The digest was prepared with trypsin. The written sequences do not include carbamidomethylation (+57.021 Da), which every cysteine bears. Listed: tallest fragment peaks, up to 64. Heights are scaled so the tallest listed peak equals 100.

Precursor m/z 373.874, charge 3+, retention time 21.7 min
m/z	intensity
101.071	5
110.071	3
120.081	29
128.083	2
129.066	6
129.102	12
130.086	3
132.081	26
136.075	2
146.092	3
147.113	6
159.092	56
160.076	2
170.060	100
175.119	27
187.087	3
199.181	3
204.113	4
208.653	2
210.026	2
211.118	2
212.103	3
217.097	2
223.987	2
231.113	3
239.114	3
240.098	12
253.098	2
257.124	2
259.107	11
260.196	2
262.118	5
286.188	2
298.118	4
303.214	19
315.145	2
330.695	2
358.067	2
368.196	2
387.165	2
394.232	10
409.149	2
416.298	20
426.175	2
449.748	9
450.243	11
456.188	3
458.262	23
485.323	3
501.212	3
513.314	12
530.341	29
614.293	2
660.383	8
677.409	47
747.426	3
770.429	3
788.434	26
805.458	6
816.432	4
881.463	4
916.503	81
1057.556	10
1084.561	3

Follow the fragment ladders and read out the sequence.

Precursor (3+) at m/z 373.874: neutral mass 1118.600 Da.

y ladder from the C-terminus, baseline water + proton = 19.018:
y1 175.119: +156.101 = R
y2 303.214: +128.095 = K
y3 416.298: +113.084 = L/I
y4 530.341: +114.043 = N
y5 677.409: +147.068 = F
Step from the final y ion to the whole peptide (MH+): 442.20 = a gap that this step does not resolve

The steps fix [442.20]FNLKR, where a mass stands for residues that they leave open. I and L are not distinguished.

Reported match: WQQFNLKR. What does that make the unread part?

WQQ weighs 442.196, for the gap of 442.20.
Calculated mass 1118.599 Da; observed 1118.600 Da.

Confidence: 0.99
Fragment ions: 101.07 = immonium Q; 120.08 = immonium F; 159.09 = immonium W; 175.12 = y1; 208.65 = y3(2+); 257.12 = QQ internal; 262.12 = FN internal; 286.19 = y2-NH3; 298.12 = b2-NH3; 303.21 = y2; 315.15 = b2; 330.70 = y5-NH3(2+); 368.20 = p-NH3(3+); 416.30 = y3; 426.18 = b3-NH3; 513.31 = y4-NH3; 530.34 = y4; 660.38 = y5-NH3; 677.41 = y5; 788.43 = y6-NH3; 916.50 = y7-NH3